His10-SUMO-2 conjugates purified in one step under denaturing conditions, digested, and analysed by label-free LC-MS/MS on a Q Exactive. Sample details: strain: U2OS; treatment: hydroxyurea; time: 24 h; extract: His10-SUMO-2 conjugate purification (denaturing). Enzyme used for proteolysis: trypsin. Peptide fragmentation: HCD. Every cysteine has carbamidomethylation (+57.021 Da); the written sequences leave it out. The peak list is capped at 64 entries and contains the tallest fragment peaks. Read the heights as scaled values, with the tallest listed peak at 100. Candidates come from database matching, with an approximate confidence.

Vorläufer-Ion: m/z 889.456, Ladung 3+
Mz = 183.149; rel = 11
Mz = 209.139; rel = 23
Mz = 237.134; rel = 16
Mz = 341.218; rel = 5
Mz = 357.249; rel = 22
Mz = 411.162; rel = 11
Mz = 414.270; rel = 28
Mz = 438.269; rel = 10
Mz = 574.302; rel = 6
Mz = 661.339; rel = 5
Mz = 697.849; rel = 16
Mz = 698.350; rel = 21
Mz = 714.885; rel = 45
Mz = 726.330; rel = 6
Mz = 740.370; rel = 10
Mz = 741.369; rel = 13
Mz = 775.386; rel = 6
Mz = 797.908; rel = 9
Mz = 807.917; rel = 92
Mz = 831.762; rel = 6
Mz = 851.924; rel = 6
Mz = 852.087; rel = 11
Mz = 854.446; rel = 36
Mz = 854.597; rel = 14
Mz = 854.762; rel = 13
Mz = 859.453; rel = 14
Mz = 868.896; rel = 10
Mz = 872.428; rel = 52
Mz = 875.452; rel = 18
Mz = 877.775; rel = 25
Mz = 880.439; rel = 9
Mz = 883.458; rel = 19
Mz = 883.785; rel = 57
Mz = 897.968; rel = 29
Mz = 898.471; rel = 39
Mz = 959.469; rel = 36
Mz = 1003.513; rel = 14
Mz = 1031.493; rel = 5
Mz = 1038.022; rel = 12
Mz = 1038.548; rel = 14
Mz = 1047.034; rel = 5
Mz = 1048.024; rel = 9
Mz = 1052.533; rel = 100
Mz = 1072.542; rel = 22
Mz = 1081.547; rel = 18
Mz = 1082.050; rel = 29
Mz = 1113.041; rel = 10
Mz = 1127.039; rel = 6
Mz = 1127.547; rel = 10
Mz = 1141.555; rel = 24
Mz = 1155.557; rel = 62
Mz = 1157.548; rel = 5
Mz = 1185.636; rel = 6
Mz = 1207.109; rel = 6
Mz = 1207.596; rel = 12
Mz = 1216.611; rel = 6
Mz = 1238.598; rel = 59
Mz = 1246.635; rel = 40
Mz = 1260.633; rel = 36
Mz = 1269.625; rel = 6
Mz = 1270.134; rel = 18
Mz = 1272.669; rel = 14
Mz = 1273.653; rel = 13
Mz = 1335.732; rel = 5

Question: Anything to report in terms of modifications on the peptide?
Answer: No modifications to list.

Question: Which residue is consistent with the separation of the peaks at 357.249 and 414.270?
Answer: The match is glycine (G): gap 57.021, residue mass 57.021.

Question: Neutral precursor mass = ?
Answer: Applying (m/z − 1.00728) × 3 yields 2665.346 Da.

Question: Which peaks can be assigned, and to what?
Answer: 357.249 = y3, 414.270 = y4, 574.302 = y5, 661.339 = y6, 775.386 = y8, 872.428 = y9, 959.469 = y10, 1072.542 = y11, 1185.636 = y12, 1272.669 = y13, 714.885 = y14^2, 807.917 = y16^2, 237.134 = b2, 1052.533 = b10, 1238.598 = b12, 697.849 = b13^2, 741.369 = b14^2, 797.908 = b15^2, 854.446 = b16^2, 897.968 = b17^2, 1003.513 = b20^2, 1047.034 = b21^2, 1127.039 = b22^2, 1155.557 = b23^2, 1260.633 = b25^2, 1207.109 = y24-NH3^2, 1038.022 = b21-H2O^2, 209.139 = a2, 883.458 = prec-H2O^3, 883.785 = prec-NH3^3, 698.350 = b13^2 isotope, 898.471 = b17^2 isotope, 1127.547 = b22^2 isotope

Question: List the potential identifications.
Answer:
1. HVGGRVMVTDADRSILSPGGSCGPIK	almost certain

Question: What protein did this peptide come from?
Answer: General transcription factor II-I (GTF2I, P78347), residues 194 to 219.

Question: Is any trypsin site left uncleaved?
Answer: The chain stayed uncut after R5 and R13, which makes 2.

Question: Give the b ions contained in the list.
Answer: b2, b10, b12, b13, b14, b15, b16, b17, b20, b21, b22, b23 and b25.